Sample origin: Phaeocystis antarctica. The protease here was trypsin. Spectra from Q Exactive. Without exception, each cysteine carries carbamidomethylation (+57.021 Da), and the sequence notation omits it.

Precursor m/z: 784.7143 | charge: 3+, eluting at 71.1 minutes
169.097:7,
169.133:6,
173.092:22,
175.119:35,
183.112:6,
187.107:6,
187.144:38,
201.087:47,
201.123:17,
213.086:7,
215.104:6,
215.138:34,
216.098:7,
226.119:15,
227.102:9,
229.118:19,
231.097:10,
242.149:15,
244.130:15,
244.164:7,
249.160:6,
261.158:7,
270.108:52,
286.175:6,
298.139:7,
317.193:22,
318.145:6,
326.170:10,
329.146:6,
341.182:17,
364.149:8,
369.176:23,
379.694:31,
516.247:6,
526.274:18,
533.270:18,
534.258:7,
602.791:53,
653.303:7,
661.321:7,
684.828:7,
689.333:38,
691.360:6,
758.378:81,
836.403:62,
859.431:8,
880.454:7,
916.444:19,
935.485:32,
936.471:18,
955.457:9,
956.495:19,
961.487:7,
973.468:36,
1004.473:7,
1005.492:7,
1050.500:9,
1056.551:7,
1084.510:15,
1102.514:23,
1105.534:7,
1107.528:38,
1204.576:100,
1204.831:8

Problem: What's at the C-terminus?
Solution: Arginine (R)

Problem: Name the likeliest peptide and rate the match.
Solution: TLAEYLTETEVEGGTPQTDAAR
Estimated confidence: 0.99

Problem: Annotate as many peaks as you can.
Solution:
175.12 y1
187.14 a2
215.14 b2
216.10 internal-GGT
286.18 b3
317.19 y3
364.15 internal-AEY
379.69 y7(2+)
516.25 y5-NH3
533.27 y5
661.32 y6
691.36 b6
758.38 y7
859.43 y8
916.44 y9
955.46 y10-H2O
973.47 y10
1084.51 y11-H2O
1102.51 y11

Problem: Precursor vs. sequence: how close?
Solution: We calculate m/z 784.7116, so the error is +3.5 ppm.